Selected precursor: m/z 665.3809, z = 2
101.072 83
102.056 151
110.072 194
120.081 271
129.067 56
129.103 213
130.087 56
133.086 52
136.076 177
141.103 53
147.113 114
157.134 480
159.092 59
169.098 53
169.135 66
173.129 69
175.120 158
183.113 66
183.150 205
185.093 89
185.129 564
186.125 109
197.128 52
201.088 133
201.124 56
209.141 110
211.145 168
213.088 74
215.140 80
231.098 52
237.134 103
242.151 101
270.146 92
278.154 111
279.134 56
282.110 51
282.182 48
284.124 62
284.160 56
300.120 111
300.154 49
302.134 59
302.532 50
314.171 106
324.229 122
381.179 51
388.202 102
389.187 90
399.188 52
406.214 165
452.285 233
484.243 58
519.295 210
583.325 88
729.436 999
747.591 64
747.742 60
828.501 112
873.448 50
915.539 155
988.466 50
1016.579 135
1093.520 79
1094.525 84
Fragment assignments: 147.113 -> y1 +K | 278.154 -> y2 +M | 406.214 -> y3 +Q | 519.295 -> y4 +L | 729.436 -> y6 +PI | 828.501 -> y7 +V | 915.539 -> y8 +S | 1016.579 -> y9 +T | 185.129 -> b2 +LA | 314.171 -> b3 +E | 129.103 -> y1-H2O | 130.087 -> y1-NH3 | 388.202 -> y3-H2O | 389.187 -> y3-NH3 | 484.243 -> b5-H2O | 157.134 -> a2 | 169.135 -> int(VP-CO) | 183.150 -> int(PI-CO) | 197.128 -> int(VP) | 201.088 -> int(AE) | 211.145 -> int(PI) | 213.088 -> int(ET-H2O) | 231.098 -> int(ET) | 242.151 -> int(LQ) | 284.124 -> int(AET-H2O) | 284.160 -> int(SVP) | 302.134 -> int(AET) | 324.229 -> int(PIL) | 452.285 -> int(PILQ) | 583.325 -> int(PILQM) | 101.072 -> imm(Q) | 102.056 -> imm(E)
Proposed peptide: LAETSVPILQMK (90%)
PTMs: none
Explained intensity: 67%
Backbone bonds with an ion: 9 of 11
Protein: Aspartic protease 3 (ASP3, Q6J6C2)
Protein's organism: Toxoplasma gondii
Order taken from the database: L1-A2, P7-I8

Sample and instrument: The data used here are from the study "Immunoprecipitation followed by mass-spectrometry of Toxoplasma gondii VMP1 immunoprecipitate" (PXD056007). This one is from Toxoplasma gondii RH. Conditions of this sample: strain: RH TIR1; material: tachyzoites grown in human foreskin fibroblasts; genotype: VMP1 auxin-inducible degron, HA-tagged; treatment: no auxin (IAA); time: 48 h post-infection; extract: anti-HA immunoprecipitate. Proteins were subjected to digestion with trypsin. These are HCD spectra acquired on Q Exactive HF.